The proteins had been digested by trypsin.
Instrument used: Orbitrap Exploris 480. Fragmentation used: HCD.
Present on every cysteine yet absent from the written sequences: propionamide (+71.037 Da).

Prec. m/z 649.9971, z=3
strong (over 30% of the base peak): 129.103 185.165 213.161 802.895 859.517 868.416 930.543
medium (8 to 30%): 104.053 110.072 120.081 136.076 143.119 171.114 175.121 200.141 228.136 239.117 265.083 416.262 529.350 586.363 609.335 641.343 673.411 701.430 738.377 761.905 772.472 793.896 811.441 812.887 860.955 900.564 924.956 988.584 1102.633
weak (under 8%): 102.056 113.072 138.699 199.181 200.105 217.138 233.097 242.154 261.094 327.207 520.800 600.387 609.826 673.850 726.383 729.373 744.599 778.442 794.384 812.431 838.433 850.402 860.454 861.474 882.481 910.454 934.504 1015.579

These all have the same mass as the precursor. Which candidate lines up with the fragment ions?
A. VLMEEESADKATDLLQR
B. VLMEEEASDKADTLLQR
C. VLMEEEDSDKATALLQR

(C)
Matches among the b and y ions: 10 for A, 10 for B and 16 for C.

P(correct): 0.99
Assignments:
m/z 102.056: E immonium
m/z 104.053: M immonium
m/z 175.121: y(1)
m/z 185.165: a(2)
m/z 200.141: internal KA
m/z 213.161: b(2)
m/z 233.097: internal ME-CO
m/z 261.094: internal ME
m/z 416.262: y(3)
m/z 529.350: y(4)
m/z 600.387: y(5)
m/z 609.335: y(11)++
m/z 673.850: y(12)++
m/z 701.430: y(6)
m/z 729.373: y(13)-H2O++
m/z 738.377: y(13)++
m/z 772.472: y(7)
m/z 793.896: y(14)-H2O++
m/z 794.384: y(14)-NH3++
m/z 802.895: y(14)++
m/z 868.416: y(15)++
m/z 900.564: y(8)
m/z 924.956: y(16)++
m/z 1015.579: y(9)
m/z 1102.633: y(10)